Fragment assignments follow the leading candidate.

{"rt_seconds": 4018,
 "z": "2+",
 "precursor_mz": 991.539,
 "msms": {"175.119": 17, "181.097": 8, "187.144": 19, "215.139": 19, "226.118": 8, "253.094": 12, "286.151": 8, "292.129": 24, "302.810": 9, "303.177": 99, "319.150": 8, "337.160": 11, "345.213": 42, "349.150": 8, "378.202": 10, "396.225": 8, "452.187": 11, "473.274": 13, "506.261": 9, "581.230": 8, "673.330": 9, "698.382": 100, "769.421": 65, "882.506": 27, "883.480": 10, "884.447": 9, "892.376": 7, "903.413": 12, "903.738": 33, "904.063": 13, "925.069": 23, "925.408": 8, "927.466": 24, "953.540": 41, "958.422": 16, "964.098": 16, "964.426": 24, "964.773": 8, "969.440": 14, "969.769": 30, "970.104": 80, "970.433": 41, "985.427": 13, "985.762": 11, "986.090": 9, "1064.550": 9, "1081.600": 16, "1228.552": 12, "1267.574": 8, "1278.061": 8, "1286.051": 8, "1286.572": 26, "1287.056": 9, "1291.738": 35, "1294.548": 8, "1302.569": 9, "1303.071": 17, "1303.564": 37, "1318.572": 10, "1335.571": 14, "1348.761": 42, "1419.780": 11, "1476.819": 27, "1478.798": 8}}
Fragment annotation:
m/z 345.21: y3 +PTK
m/z 473.27: y5 +GA
m/z 698.38: y7 +PQ
m/z 769.42: y8 +A
m/z 882.51: y9 +I
m/z 953.54: y10 +A
m/z 1081.60: y11 +Q
m/z 1291.74: y13 +PL
m/z 1348.76: y14 +G
m/z 1476.82: y16 +GA
m/z 215.14: b2 +TL
m/z 378.20: b3 +Y
m/z 506.26: b4 +Q
m/z 673.33: b7-H2O
m/z 884.45: b9-NH3
m/z 187.14: a2
m/z 226.12: internal-AGP
m/z 349.15: internal-YQG
m/z 396.23: internal-GPLQ
Best hit: TLYQGAGPLQAIAPQGAPTK, probability 0.99
Modifications: none | Formula: C89H144N24O27 | Theoretical neutral mass: 1981.0633 Da | Bonds covered: 12 of 19 | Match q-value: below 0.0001 | Protein match: Roquin-1 (Rc3h1, Q4VGL6) | Stretches of unproven order: T1-L2, G5-A6, P8-L9, P14-Q15, G16-A17, P18-K20

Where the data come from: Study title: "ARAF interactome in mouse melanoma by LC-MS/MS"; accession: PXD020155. Species: Mus musculus. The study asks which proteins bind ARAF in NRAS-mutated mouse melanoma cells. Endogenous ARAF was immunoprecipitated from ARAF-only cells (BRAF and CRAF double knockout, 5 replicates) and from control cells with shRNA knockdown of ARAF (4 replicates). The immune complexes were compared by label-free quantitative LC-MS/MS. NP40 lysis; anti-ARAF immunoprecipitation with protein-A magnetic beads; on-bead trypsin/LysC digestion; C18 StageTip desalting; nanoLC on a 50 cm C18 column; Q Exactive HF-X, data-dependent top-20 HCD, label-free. Conditions of this sample: strain: NRAS-mutated mouse melanoma cells; material: cultured melanoma cells; medium: HAM F-12 with 10% fetal bovine serum; extract: anti-ARAF immunoprecipitation, on-bead tryptic digest. Cleaved with trypsin. Setup: Q Exactive HF-X, HCD.